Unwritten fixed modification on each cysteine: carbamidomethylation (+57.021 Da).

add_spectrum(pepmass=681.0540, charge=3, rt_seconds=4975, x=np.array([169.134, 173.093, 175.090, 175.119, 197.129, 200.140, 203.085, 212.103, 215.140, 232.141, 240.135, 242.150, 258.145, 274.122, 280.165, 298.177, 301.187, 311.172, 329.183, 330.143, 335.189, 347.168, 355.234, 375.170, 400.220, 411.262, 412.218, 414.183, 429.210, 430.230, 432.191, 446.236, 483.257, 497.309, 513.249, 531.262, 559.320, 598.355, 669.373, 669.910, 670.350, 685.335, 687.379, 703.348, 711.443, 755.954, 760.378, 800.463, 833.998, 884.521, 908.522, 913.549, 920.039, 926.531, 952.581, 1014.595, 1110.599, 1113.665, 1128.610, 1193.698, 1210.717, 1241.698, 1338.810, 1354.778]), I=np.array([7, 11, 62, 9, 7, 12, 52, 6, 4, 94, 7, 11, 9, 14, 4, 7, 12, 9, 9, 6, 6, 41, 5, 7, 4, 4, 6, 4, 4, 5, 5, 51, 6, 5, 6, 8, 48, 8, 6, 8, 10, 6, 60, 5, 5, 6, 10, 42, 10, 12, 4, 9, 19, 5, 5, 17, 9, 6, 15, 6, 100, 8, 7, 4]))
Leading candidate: AMATGVTAKPVTILQIVDGR
Probability: 99%
Formula: C89H157N25O27S | Calculated monoisotopic mass: 2040.1401 Da | Cleavages seen: 17 of 19 | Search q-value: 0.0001 | Measured neutral mass: 2040.140 Da
Ions assigned:
| m/z | ion |
|---|---|
| 175.119 | y1 +R |
| 232.141 | y2 +G |
| 347.168 | y3 +D |
| 446.236 | y4 +V |
| 559.320 | y5 +I |
| 280.165 | y5^2 |
| 687.379 | y6 +Q |
| 800.463 | y7 +L |
| 913.549 | y8 +I |
| 1014.595 | y9 +T |
| 1113.665 | y10 +V |
| 1210.717 | y11 +P |
| 1338.810 | y12 +K |
| 669.910 | y12^2 |
| 755.954 | y14^2 +TA |
| 833.998 | y16^2 +GV |
| 884.521 | y17^2 +T |
| 920.039 | y18^2 +A |
| 203.085 | b2 +AM |
| 274.122 | b3 +A |
| 375.170 | b4 +T |
| 432.191 | b5 +G |
| 531.262 | b6 +V |
| 703.348 | b8 +TA |
| 1128.610 | b12 |
| 1241.698 | b13 +I |
| 1354.778 | b14 +L |
| 330.143 | y3-NH3 |
| 429.210 | y4-NH3 |
| 669.373 | y6-H2O |
| 670.350 | y6-NH3 |
| 335.189 | y6-H2O^2 |
| 1193.698 | y11-NH3 |
| 414.183 | b5-H2O |
| 513.249 | b6-H2O |
| 685.335 | b8-H2O |
| 1110.599 | b12-H2O |
| 175.090 | a2 |
| 169.134 | PV-CO internal |
| 173.093 | AT internal |
| 197.129 | PV internal |
| 200.140 | AK internal |
| 215.140 | TI internal |
| 240.135 | TGV-H2O internal |
| 242.150 | LQ internal |
| 258.145 | TGV internal |
| 298.177 | PVT internal |
| 301.187 | TAK internal |
| 329.183 | ATGV internal |
| 355.234 | ILQ internal |
| 411.262 | PVTI internal |

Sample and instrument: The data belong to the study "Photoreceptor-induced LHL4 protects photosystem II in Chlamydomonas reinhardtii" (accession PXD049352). Sample source (organism): Chlamydomonas reinhardtii. The study examines how the LHC-like protein LHL4, induced by UV-B and blue light photoreceptor signalling in Chlamydomonas reinhardtii, protects photosystem II under light stress. Crosslinking mass spectrometry was applied to LHL4-containing blue native gel bands from thylakoids to map its interaction with monomeric photosystem II core complexes. Cleaved with trypsin. The mass spectrometer used for acquisition was Orbitrap Exploris 480.